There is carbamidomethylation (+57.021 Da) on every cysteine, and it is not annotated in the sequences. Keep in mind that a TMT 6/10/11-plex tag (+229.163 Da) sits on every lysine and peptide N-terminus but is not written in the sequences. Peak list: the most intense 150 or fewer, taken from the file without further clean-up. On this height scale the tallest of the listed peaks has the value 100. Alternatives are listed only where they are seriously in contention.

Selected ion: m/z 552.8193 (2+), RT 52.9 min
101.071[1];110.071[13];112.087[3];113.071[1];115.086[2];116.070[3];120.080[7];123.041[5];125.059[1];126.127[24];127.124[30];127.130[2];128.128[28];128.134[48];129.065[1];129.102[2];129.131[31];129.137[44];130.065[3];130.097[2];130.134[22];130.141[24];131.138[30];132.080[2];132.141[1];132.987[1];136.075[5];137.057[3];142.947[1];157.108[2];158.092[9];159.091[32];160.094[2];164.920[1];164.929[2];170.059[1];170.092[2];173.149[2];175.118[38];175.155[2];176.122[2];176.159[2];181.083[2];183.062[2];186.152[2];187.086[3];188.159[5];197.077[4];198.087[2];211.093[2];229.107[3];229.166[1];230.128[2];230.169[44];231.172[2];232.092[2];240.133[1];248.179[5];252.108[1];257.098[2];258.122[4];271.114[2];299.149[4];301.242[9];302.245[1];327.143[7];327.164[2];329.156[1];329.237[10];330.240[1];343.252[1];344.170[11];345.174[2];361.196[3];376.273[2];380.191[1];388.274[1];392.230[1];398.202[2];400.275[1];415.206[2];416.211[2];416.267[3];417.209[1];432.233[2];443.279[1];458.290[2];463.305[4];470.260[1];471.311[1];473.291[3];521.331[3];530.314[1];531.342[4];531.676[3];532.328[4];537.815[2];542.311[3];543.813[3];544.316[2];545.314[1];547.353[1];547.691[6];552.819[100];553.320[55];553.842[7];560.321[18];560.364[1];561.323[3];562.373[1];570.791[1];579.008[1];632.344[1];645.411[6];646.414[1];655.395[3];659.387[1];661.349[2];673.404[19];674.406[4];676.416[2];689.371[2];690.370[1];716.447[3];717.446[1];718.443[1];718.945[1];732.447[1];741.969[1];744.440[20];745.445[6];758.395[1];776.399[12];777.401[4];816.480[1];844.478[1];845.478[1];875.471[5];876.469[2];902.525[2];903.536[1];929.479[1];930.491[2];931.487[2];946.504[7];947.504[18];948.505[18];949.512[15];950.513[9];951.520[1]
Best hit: VSGSLAWR, firm
Modified residues: only the fixed ones
Elemental formula: C47[13C]4H82N13[15N]O13
Error: -4.5 ppm
Intensity explained: 75%
Bond coverage: 7 of 7
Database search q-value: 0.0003
Protein: Peptide-N(4)-(N-acetyl-beta-glucosaminyl)asparagine amidase (Ngly1, Q9JI78)
Precursor neutral mass: 1103.624 Da
Order not fixed by the main ion series: none
Labelled peaks: y1 175.118, y2 361.196, y3 432.233, y5 632.344, y6 689.371, y7 776.399, b1 329.237, b2 416.267, b3 473.291, b4 560.321, b5 673.404, b6 744.440, y1-H2O 157.108, y1-NH3 158.092, y2-NH3 344.170, y3-NH3 415.206, y7-H2O 758.395, y7-NH3(2+) 380.191, b4-H2O 542.311, b5-H2O 655.395, a1 301.242, a2 388.274, a4 532.328, a5 645.411, a6 716.447, p-H2O(2+) 543.813, p(2+) 552.819, int. AW-CO 230.128, int. SGS 232.092, int. AW 258.122, int. SGSL 345.174, R-NH3 immonium 112.087, W immonium 159.091, cleaved tag 230.169, tag reporter 126.127, tag reporter 127.124, tag reporter 127.130, tag reporter 128.128, tag reporter 128.134, tag reporter 129.131, tag reporter 129.137, tag reporter 130.134, tag reporter 130.141, tag reporter 131.138, tag reporter isotope 132.141, W immonium isotope 160.094, y1 isotope 176.122, cleaved tag isotope 231.172, a1 isotope 302.245, b1 isotope 330.240, p-H2O(2+) isotope 544.316, p(2+) isotope 553.320, b4 isotope 561.323, a5 isotope 646.414, b5 isotope 674.406, y6 isotope 690.370, a6 isotope 717.446, a6 2nd isotope 718.443, b6 isotope 745.445, y7 isotope 777.401

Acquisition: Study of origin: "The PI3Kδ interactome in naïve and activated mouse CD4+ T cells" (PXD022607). The sample under study is from Mus musculus. Sample details: material: CD4+ T cell blasts; extract: streptavidin affinity purification; mixed: p110δ-AviTag vs control pull-down, unstimulated vs TCR-stimulated. Proteins were digested with trypsin. The instrument was Q Exactive Plus, and the fragmentation method was HCD.